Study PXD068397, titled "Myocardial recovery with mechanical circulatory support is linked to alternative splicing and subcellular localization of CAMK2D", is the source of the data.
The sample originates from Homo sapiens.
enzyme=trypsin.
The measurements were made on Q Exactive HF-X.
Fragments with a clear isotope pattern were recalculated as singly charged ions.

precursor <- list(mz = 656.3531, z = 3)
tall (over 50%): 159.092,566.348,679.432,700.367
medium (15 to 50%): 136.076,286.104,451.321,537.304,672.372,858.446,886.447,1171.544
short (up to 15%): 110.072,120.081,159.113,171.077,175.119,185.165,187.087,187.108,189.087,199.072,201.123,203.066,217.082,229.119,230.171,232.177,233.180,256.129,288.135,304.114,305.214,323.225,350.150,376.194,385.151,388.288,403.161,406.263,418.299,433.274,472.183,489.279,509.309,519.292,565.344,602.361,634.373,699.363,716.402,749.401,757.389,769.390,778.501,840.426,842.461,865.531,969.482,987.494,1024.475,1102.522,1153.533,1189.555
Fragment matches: 451.321: y1 +K[+304.2071], 566.348: y2 +D, 679.432: y3 +L, 778.501: y4 +V, 865.531: y5 +S, 433.274: y5²⁺, 406.263: b1 +[+304.2071]-T, 537.304: b2 +M, 700.367: b3 +Y, 886.447: b4 +W, 987.494: b5 +T, 1102.522: b6 +D, 1189.555: b7 +S, 519.292: b2-H2O, 969.482: b5-H2O, 1171.544: b7-H2O, 509.309: a2, 672.372: a3, 159.113: SV-CO internal, 187.108: SV internal, 189.087: TD-CO internal, 199.072: TD-H2O internal, 201.123: LD-CO internal, 203.066: DS internal, 217.082: TD internal, 229.119: LD internal, 286.104: TDS-H2O internal, 288.135: WT internal, 304.114: TDS internal, 350.150: YW internal, 385.151: WTD-H2O internal, 403.161: WTD internal, 136.076: Imm-Y, 159.092: Imm-W, 305.214: cleaved tag
Peptide: [+304.2071]-TMYWTDSVLDK[+304.2071]
Confidence in the match: very strong, 99%
Mods: a TMTpro tag on the N-terminus and a TMTpro tag on K11
Formula: C77[13C]14H141N15[15N]4O26S
Monoisotopic mass: 1966.0367 Da
Precursor error: +0.4 ppm
Protein's organism: Homo sapiens
Observed mass: 1966.037 Da
Order taken from the database: none